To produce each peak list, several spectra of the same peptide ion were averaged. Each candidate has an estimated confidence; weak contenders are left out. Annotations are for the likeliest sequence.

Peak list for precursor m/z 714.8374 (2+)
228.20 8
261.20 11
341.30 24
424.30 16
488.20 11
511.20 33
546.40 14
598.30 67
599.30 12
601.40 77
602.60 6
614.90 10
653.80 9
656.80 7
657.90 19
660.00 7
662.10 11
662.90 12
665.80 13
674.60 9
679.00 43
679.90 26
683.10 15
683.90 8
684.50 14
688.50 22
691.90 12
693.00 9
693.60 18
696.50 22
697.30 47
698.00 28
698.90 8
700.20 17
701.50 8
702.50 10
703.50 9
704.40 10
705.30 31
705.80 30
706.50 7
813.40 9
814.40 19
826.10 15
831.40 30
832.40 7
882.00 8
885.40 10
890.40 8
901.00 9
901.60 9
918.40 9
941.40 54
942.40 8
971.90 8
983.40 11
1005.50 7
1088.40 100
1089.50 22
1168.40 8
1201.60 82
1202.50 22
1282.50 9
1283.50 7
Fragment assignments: 261.20 = y2 +NK, 424.30 = y3 +Y, 511.20 = y4 +S, 598.30 = y5 +S, 941.40 = y8 +DDI, 1088.40 = y9 +M[Oxidation], 1201.60 = y10 +L, 601.40 = y10^2+, 657.90 = y11^2+ +L, 228.20 = b2 +NL, 341.30 = b3 +L, 488.20 = b4 +M[Oxidation], 831.40 = b7 +DDI, 918.40 = b8 +S, 1005.50 = b9 +S, 1168.40 = b10 +Y, 1282.50 = b11 +N, 700.20 = b6-H2O, 813.40 = b7-H2O, 814.40 = b7-NH3, 890.40 = a8, 705.80 = precursor-H2O^2+, 599.30 = y5 13C, 832.40 = b7 13C, 942.40 = y8 13C, 1089.50 = y9 13C, 1202.50 = y10 13C, 1283.50 = b11 13C
Top candidate: NLLM[Oxidation]DDISSYNK
Probability correct: 99%
Modified residues: oxidation on M4 | Molecular formula: C60H97N15O23S | Calculated monoisotopic mass: 1427.6602 Da | Share of listed intensity explained: 58% | Bonds covered: 9 of 11 | Organism: Schizosaccharomyces pombe | Stretches of unproven order: D5-I7

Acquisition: The sample is from Schizosaccharomyces pombe. Acquired with CID fragmentation. Fragments were measured at unit resolution, so match them within 0.5 m/z.